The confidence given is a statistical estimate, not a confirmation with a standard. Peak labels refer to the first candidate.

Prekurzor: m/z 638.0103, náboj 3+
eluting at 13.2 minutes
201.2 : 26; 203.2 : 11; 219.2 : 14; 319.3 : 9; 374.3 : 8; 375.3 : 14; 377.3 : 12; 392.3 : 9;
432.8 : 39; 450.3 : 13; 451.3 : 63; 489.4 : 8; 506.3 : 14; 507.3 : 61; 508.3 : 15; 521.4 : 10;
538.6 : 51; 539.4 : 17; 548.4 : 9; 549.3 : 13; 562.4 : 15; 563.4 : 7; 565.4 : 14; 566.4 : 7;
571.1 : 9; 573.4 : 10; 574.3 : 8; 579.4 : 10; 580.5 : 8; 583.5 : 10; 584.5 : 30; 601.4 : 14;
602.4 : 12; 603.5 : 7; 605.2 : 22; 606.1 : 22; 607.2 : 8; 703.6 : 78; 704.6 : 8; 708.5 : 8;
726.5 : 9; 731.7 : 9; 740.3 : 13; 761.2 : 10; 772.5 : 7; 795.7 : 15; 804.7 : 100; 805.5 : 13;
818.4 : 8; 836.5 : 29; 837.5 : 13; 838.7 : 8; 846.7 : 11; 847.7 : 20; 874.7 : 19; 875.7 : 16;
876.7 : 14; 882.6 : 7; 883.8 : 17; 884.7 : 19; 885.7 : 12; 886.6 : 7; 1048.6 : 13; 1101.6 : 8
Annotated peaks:
m/z 451.3: y1 +K(+304.21)
m/z 579.4: y2 +Q
m/z 708.5: y3 +E
m/z 432.8: y4++ +R
m/z 538.6: y6++ +PD
m/z 703.6: y9++ +ISE
m/z 761.2: y10++ +D
m/z 392.3: b1 +(+304.21)-S
m/z 507.3: b2 +D
m/z 836.5: b5 +ISE
m/z 1048.6: b7 +PD
m/z 731.7: b10++ +REQ
m/z 562.4: y2-NH3
m/z 489.4: b2-H2O
m/z 818.4: b5-H2O
m/z 508.3: b2 iso1
m/z 563.4: y2-NH3 iso1
m/z 837.5: b5 iso1
Potential peptides:
1. (+304.21)-SDISEPDREQK(+304.21), 99%
Modified residues: an iTRAQ 8-plex tag on the N-terminus and an iTRAQ 8-plex tag on K11 | Chemical formula: C66[13C]14H134N22[15N]2O29 | Theoretical neutral mass: 1911.0159 Da | Precursor mass error: -3.6 ppm | Share of listed intensity explained: 40% | Bonds covered: 7 of 10 | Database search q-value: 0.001 | Protein: THO complex subunit 2 (Thoc2, A0A0G2K8V3) | Neutral mass: 1911.009 Da

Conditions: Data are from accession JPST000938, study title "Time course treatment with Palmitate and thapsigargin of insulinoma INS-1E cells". Species of origin: Rattus rattus. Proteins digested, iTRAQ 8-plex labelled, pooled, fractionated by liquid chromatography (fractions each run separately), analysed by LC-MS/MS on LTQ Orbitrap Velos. Sample conditions: material: INS-1E insulinoma cells; strain: INS-1E. The digesting enzyme was trypsin. The instrument was LTQ Orbitrap Velos, and the fragmentation method was CID. Expect fragment mass errors of up to 0.5 m/z.